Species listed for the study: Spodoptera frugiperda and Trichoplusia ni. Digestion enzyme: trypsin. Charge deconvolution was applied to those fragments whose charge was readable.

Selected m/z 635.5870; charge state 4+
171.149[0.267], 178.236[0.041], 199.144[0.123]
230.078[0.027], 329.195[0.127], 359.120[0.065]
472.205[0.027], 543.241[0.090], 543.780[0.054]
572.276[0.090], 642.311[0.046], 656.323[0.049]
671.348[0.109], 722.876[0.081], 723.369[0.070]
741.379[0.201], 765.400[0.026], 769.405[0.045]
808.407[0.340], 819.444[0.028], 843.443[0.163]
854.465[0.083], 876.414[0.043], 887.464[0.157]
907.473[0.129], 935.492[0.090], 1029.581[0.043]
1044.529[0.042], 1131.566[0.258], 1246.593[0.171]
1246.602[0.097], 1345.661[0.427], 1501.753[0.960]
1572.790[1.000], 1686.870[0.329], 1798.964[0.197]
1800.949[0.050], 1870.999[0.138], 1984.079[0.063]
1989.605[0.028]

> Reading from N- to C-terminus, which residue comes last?
That is arginine (R).

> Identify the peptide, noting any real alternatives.
VVDGGELALLAGVVDSHVHVNEPGR (almost certain, 99%)

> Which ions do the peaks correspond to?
[(329.195, "y3"), (572.276, "y5"), (671.348, "y6"), (808.407, "y7"), (907.473, "y8"), (1044.529, "y9"), (1131.566, "y10"), (1246.593, "y11"), (1345.661, "y12"), (722.876, "y13^2"), (1501.753, "y14"), (1572.790, "y15"), (843.443, "y16^2"), (1798.964, "y17"), (935.492, "y18^2"), (199.144, "b2"), (741.379, "b8"), (854.465, "b9"), (723.369, "b8-H2O"), (171.149, "a2"), (230.078, "internal-DGG"), (359.120, "internal-DGGE")]

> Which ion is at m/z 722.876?
That peak, m/z 722.876, is y13^2: the last 13 residues (VVDSHVHVNEPGR), charge 2+.

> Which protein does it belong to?
allantoinase (LOC113504579, A0A7E5WPR0, Trichoplusia ni), residues 73 to 97.

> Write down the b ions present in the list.
b2, b8 and b9.

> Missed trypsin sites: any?
It has none.